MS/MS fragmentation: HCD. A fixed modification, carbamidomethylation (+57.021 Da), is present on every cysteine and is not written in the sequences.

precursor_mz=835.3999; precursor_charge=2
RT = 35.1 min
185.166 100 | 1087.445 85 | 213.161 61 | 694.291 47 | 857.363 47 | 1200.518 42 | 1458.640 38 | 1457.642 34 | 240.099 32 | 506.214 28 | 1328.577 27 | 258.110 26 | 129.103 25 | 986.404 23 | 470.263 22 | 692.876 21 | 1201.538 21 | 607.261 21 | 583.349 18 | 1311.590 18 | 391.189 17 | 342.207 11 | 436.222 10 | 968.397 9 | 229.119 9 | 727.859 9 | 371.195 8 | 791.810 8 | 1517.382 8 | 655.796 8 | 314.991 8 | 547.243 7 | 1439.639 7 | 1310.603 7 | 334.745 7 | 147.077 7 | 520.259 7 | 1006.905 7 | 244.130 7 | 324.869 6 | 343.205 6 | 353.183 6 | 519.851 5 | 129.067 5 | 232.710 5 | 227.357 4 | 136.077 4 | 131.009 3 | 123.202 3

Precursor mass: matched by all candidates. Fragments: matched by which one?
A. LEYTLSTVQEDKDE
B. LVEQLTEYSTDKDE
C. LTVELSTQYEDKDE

B fits best.

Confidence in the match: 0.99
Ions assigned:
ion	m/z
immonium Y	136.077
a2	185.166
b2	213.161
int(VE)	229.119
int(EQ-H2O)	240.099
int(DK)	244.130
int(EQ)	258.110
b3	342.207
int(EQL-H2O)	353.183
int(EQL)	371.195
y3	391.189
b4	470.263
y4	506.214
b5	583.349
y5	607.261
y11-H2O++	655.796
y6	694.291
y7	857.363
y8-H2O	968.397
y8	986.404
y9	1087.445
y10	1200.518
y11-H2O	1310.603
y11-NH3	1311.590
y11	1328.577
y12-H2O	1439.639
y12	1457.642
y12 iso1	1458.640